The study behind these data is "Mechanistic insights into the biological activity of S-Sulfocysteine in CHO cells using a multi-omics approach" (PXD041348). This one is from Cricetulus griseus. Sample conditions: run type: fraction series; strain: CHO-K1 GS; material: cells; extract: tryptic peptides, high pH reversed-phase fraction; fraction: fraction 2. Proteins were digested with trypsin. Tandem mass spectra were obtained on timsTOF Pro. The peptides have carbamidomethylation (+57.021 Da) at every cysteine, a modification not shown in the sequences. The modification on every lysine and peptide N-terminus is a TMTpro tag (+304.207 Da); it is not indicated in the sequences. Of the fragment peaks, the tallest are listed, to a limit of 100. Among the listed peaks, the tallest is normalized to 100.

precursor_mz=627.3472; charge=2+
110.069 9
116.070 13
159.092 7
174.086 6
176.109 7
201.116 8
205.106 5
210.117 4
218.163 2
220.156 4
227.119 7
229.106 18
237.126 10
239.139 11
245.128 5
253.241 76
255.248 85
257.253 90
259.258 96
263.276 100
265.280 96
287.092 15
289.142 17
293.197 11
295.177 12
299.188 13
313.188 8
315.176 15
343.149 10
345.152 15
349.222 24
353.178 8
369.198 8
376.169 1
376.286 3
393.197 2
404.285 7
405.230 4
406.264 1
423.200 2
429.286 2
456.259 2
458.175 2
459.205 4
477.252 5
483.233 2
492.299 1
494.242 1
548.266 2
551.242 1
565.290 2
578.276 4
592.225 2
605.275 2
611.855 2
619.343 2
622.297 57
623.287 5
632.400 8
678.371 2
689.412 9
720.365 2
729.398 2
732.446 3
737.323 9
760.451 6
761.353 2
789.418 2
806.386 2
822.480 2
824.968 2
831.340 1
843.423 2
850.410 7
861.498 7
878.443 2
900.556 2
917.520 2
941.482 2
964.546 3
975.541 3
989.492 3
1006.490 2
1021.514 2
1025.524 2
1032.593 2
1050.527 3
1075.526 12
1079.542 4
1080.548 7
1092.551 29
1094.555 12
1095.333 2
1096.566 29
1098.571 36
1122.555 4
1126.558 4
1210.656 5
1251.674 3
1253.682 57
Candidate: VIDGATMSR (highly likely)
Modified residues: only the fixed ones
Elemental formula: C46[13C]7H93N13[15N]2O17S
Precursor error: +2.3 ppm
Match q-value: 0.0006
Observed mass: 1252.680 Da
Order not shown by the fragments: M7-R9
Annotated peaks: y(6) (622.297), precursor (1253.682), y(7) (737.323), b(4) (689.412), b(3) (632.400), b(1) (404.285), b(6) (861.498), y(8) (850.410), b(5) (760.451), y(2)-NH3 (245.128), a(1) (376.286), y(3) (393.197), y(6)-NH3 (605.275), y(4) (494.242), y(3)-NH3 (376.169)